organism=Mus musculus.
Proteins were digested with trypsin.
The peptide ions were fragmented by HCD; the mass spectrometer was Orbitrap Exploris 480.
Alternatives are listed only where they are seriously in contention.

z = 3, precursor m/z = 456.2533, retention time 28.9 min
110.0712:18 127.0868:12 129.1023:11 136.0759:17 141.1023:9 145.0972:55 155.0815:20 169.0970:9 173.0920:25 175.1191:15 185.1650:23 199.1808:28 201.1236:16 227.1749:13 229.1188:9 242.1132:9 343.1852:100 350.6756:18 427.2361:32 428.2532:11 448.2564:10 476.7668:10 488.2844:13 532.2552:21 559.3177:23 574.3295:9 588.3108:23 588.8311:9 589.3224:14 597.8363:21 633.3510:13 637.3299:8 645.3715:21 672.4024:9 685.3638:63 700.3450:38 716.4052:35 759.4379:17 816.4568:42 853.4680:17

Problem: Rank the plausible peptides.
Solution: TAEIVHAATANLR 99%

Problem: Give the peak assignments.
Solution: {"175.12": "y1+", "574.33": "y5+", "645.37": "y6+", "716.41": "y7+", "853.47": "y8+", "427.24": "y8++", "476.77": "y9++", "597.84": "y11++", "633.35": "y12++", "173.09": "b2+", "588.83": "y11-H2O++", "589.32": "y11-NH3++", "155.08": "b2-H2O+", "588.31": "b12-NH3++", "145.10": "a2+", "110.07": "immonium H"}

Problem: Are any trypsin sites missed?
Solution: No, none.